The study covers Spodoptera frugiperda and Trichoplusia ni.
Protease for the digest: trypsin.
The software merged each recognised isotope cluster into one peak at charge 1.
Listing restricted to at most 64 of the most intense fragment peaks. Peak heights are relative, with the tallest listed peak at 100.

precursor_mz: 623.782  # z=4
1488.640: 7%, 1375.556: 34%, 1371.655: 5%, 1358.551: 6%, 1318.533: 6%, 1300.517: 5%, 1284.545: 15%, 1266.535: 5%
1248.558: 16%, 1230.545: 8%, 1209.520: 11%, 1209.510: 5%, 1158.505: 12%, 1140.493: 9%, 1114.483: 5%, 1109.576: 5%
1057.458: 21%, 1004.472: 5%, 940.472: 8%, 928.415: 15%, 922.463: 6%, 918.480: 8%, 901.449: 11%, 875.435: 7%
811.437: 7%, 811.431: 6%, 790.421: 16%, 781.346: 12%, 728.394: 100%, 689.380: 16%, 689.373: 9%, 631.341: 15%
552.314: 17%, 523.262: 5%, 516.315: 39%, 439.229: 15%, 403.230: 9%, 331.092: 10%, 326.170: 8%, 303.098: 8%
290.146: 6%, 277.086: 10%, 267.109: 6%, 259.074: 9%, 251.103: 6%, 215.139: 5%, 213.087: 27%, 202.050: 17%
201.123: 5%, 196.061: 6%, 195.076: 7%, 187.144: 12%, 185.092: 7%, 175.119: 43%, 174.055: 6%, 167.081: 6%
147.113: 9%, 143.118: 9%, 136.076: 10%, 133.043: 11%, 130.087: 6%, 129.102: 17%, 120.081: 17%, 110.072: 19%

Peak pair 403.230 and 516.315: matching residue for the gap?
The spacing comes out at 113.085. That corresponds to leucine or isoleucine (L/I), residue mass 113.084.

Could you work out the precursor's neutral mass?
Using (m/z − 1.00728) × 4, the mass is 2491.099 Da.

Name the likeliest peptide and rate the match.
KQEHEEFETC[Carbamidomethyl]GIEM[Oxidation]PDLLDR 0.99

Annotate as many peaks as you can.
110.072 H immonium; 120.081 b2-H2O²⁺; 133.043 C(cam) immonium; 175.119 y1; 185.092 b3-NH3²⁺; 213.087 int. PD; 259.074 int. EM[Oxidation]-H2O; 267.109 int. EH; 277.086 int. EM[Oxidation]; 290.146 y2; 326.170 int. PDL; 403.230 y3; 516.315 y4; 523.262 b4; 631.341 y5; 728.394 y6; 781.346 b6; 811.431 y7-CH4SO; 875.435 y7; 928.415 b7; 940.472 y8-CH4SO; 1004.472 y8; 1057.458 b8; 1140.493 b9-H2O; 1158.505 b9; 1300.517 b10-H2O; 1318.533 b10; 1371.655 y12-CH4SO; 1375.556 b11; 1488.640 b12

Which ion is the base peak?
Peak at m/z 728.394, assigned y6: the last 6 residues (PDLLDR), charge 1+.

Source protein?
Translation machinery-associated protein 16 homolog (LOC118274743, A0A9R0EQ04, Spodoptera frugiperda), residues 113 to 132 (not unique: other genes encoding it, 1).

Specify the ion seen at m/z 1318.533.
What appears at m/z 1318.533 is b10, namely the first 10 residues (KQEHEEFETC), charge 1+.

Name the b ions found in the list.
b4, b6, b7, b8, b9, b10, b11 and b12.